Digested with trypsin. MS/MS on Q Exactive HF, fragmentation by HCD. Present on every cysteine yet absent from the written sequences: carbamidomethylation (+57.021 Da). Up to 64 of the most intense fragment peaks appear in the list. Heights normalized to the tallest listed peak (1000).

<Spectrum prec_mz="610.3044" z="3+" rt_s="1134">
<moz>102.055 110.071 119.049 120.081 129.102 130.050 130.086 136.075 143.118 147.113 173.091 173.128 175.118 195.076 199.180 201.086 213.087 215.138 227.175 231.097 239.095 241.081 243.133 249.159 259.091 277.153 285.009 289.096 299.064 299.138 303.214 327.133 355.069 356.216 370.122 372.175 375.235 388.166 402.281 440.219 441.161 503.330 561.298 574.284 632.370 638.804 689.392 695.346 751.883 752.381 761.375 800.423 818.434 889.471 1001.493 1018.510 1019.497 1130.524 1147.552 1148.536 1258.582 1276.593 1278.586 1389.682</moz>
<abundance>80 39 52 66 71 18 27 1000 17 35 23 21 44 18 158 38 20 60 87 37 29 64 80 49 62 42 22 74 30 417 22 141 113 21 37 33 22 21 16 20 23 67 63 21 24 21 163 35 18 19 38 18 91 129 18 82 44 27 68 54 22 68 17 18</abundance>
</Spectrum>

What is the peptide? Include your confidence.
YYLLEEEAEGETVRK
Estimated confidence: 0.99

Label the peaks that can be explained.
147.113 y1, 303.214 y2, 402.281 y3, 503.330 y4, 632.370 y5, 689.392 y6, 818.434 y7, 889.471 y8, 1018.510 y9, 1147.552 y10, 574.284 y10²⁺, 1276.593 y11, 638.804 y11²⁺, 1389.682 y12, 695.346 y12²⁺, 751.883 y13²⁺, 327.133 b2, 440.219 b3, 129.102 y1-H2O, 130.086 y1-NH3, 800.423 y7-H2O, 1001.493 y9-NH3, 1130.524 y10-NH3, 1258.582 y11-H2O, 299.138 a2, 173.091 internal EA-CO, 199.180 internal LL-CO, 201.086 internal EA, 213.087 internal ET-H2O, 215.138 internal LE-CO, 227.175 internal LL, 231.097 internal ET, 241.081 internal EE-H2O, 243.133 internal LE, 249.159 internal YL-CO, 259.091 internal EE, 277.153 internal YL, 356.216 internal LLE, 372.175 internal LEE, 102.055 imm. E, 136.075 imm. Y, 752.381 y13²⁺ iso1

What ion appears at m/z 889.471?
The peak at m/z 889.471 comes from y8, that is, the last 8 residues (AEGETVRK), charge 1+.

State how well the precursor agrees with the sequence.
Calculated m/z: 610.3036; error: +1.3 ppm.

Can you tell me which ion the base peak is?
The ion imm. Y accounts for m/z 136.075: the immonium ion of tyrosine.

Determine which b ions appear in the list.
b2 and b3.